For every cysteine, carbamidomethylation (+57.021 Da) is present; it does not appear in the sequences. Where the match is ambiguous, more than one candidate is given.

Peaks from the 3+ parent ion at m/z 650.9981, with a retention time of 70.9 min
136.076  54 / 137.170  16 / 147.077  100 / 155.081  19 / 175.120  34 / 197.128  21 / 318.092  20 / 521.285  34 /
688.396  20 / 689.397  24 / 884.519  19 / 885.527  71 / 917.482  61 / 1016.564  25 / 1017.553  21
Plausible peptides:
- IAQHAPALDVLSDDVASTQ (0.60)
Labelled peaks: y_1 at 147.077 | b_5 at 521.285 | b_9 at 917.482 | b_10 at 1016.564 | internal-SDD at 318.092

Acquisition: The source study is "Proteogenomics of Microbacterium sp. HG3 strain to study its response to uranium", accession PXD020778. Material from Microbacterium sp. was analysed. The sample: strain: HG3. Digest: trypsin. Spectra from Q Exactive HF.